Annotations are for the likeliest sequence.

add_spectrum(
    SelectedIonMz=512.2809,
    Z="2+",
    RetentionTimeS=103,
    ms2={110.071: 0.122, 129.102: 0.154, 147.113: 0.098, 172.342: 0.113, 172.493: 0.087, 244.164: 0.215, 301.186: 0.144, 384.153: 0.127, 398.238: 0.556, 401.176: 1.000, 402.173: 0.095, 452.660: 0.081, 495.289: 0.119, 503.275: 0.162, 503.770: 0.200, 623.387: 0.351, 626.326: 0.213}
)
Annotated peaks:
  147.113 y(1)
  244.164 y(2)
  301.186 y(3)
  398.238 y(4)
  623.387 y(6)
  401.176 b(3)
  626.326 b(5)
  129.102 y(1)-H2O
  384.153 b(3)-NH3
  503.275 precursor-H2O++
  503.770 precursor-NH3++
Match: REDPKPGPK
Confidence: confident
Elemental formula: C44H74N14O14; Monoisotopic mass: 1022.5509 Da; Mass error: -3.6 ppm; Backbone bonds with an ion: 5 of 8; From protein: Protein PRRC2C (PRRC2C, Q9Y520); Protein's organism: Homo sapiens

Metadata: Taxon: Homo sapiens. Conditions of this sample: strain: A549; material: cell lysate immunoprecipitate; genotype: FGFR3 overexpression; extract: anti-FLAG immunoprecipitation. Proteins were subjected to digestion with trypsin. Fragmentation was carried out by HCD, with Orbitrap Exploris 480 as the instrument.